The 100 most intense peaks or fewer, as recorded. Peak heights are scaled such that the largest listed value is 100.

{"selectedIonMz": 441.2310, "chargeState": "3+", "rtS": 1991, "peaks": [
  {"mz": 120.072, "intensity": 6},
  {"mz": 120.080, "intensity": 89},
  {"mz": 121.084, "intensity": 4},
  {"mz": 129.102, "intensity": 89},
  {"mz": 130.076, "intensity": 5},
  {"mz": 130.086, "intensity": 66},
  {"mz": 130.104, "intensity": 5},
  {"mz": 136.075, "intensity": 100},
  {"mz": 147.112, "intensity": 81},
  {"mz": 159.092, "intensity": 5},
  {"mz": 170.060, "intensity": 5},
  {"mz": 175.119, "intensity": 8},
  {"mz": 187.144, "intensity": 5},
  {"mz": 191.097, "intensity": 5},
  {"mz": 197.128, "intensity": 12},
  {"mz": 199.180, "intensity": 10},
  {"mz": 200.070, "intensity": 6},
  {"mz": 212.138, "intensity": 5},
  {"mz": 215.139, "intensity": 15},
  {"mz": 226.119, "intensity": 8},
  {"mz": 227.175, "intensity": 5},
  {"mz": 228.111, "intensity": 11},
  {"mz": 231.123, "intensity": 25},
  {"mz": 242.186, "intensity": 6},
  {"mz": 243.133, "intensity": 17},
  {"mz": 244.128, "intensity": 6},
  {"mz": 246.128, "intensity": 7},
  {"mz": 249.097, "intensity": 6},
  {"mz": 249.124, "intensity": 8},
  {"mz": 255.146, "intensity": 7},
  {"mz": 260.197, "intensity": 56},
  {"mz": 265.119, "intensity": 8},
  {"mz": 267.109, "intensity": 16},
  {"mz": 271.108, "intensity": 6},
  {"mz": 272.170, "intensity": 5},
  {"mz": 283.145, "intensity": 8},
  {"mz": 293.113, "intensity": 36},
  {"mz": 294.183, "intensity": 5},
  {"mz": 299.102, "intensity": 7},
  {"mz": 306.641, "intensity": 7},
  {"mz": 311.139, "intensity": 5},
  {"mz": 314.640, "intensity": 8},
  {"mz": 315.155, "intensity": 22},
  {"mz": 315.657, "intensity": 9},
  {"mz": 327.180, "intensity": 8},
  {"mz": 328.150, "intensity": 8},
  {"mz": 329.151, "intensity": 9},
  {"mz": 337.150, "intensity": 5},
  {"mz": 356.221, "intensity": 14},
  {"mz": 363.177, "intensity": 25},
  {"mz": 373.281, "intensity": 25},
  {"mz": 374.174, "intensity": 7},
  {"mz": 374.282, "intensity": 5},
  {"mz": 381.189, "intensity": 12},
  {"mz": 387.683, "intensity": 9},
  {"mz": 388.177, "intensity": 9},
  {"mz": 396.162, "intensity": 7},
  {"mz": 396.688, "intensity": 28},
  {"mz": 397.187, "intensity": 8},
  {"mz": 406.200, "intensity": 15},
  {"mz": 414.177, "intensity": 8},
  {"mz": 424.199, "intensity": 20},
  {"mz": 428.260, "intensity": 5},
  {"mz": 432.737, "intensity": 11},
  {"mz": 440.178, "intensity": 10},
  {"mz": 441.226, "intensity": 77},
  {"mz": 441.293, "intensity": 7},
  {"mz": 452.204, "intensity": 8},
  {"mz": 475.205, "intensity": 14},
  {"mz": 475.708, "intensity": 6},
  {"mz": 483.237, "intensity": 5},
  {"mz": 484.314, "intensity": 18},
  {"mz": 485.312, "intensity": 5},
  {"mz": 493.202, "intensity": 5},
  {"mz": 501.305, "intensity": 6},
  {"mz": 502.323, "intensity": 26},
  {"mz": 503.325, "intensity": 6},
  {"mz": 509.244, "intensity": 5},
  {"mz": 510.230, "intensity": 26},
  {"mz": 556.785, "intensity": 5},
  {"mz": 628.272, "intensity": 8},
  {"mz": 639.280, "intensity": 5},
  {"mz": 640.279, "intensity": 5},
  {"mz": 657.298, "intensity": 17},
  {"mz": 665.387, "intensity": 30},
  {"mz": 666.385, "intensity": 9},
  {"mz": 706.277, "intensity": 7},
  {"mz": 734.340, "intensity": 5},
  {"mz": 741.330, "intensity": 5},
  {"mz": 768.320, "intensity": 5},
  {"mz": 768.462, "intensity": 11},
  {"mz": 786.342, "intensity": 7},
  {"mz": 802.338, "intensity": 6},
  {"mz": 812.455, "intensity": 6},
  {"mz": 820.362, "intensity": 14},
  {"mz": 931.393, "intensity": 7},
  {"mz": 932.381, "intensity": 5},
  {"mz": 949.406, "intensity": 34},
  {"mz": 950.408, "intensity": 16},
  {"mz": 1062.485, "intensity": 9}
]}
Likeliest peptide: DKHEFYEILK - 99%
Chemical formula: C62H92N14O18 | Theoretical neutral mass: 1320.6714 Da | Intensity explained: 67%
Ions assigned:
  120.08 imm. F
  121.08 imm. F isotope
  129.10 y1-H2O
  130.09 y1-NH3
  130.10 y1-H2O isotope
  136.08 imm. Y
  147.11 y1
  187.14 y3++
  191.10 b3++
  199.18 int(IL-CO)
  215.14 int(EI-CO)
  226.12 b2-H2O
  227.18 int(IL)
  242.19 y2-H2O
  243.13 int(EI)
  244.13 b2
  249.10 int(HE-H2O)
  260.20 y2
  265.12 int(YE-CO)
  267.11 int(HE)
  283.15 int(FY-CO)
  293.11 int(YE)
  311.14 int(FY)
  329.15 b5++
  363.18 b3-H2O
  373.28 y3
  374.28 y3 isotope
  381.19 b3
  406.20 int(YEI)
  414.18 int(HEF)
  440.18 int(EFY)
  475.21 b7++
  475.71 b7++ isotope
  484.31 y4-H2O
  485.31 y4-H2O isotope
  493.20 b4-NH3
  502.32 y4
  503.33 y4 isotope
  510.23 b4
  657.30 b5
  665.39 y5
  666.39 y5 isotope
  812.46 y6
  820.36 b6
  931.39 b7-H2O
  932.38 b7-NH3
  949.41 b7
  950.41 b7 isotope
  1062.49 b8

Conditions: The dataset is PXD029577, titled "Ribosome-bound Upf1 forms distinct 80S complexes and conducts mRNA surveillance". Taxonomy: Saccharomyces cerevisiae. The study asks when and how the nonsense-mediated mRNA decay factors Upf1, Upf2 and Upf3 associate with ribosomes in yeast. FLAG-tagged wild-type and mutant Upf proteins were immunopurified with their bound ribosomes, and the input and immunopurified ribosome fractions were analysed by mass spectrometry. Biological triplicates of each strain were measured in technical triplicate. Recorded for this sample: method: Orbitrap Fusion Lumos, C-terminal FLAG tag dataset. The peptides come from proteins digested with trypsin.